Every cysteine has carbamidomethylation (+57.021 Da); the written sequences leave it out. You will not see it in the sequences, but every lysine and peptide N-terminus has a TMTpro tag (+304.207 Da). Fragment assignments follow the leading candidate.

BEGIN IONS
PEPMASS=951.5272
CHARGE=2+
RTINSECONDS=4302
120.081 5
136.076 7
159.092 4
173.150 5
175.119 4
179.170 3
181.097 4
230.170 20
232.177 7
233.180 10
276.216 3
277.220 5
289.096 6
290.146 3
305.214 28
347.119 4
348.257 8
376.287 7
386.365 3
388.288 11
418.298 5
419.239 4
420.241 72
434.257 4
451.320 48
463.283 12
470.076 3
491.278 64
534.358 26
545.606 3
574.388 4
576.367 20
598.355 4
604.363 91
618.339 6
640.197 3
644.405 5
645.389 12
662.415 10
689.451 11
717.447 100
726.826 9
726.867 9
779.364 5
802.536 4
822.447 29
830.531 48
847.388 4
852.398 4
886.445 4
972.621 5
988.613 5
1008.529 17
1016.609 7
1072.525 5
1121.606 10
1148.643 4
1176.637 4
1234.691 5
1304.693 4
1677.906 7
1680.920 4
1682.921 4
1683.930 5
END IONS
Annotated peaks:
| m/z | ion |
|---|---|
| 451.320 | y1 |
| 598.355 | y2 |
| 886.445 | y4 |
| 1072.525 | y5 |
| 420.241 | b1 |
| 491.278 | b2 |
| 604.363 | b3 |
| 717.447 | b4 |
| 830.531 | b5 |
| 1016.609 | b6 |
| 1176.637 | b7 |
| 1304.693 | b8 |
| 534.358 | y2-CH4SO |
| 662.415 | y3-CH4SO |
| 822.447 | y4-CH4SO |
| 1008.529 | y5-CH4SO |
| 1121.606 | y6-CH4SO |
| 1234.691 | y7-CH4SO |
| 463.283 | a2 |
| 576.367 | a3 |
| 689.451 | a4 |
| 802.536 | a5 |
| 988.613 | a6 |
| 1148.643 | a7 |
| 289.096 | internal-CQ |
| 347.119 | internal-WC |
| 159.092 | imm. W |
| 305.214 | intact tag |
Top candidate: DALLLWCQM[Oxidation]K [near certain]
PTMs: oxidation on M9
Chemical formula: C73[13C]14H142N16[15N]4O22S2
Precursor error: -0.1 ppm
Share of listed intensity explained: 75%
Backbone bonds with an ion: 9 of 9
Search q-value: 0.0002
Stretches of unproven order: none

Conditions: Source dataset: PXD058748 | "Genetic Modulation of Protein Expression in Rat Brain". Source species: Rattus norvegicus. Sample details: material: whole brain. The digesting enzyme was trypsin. Fragmentation by HCD; spectra measured on Orbitrap Fusion.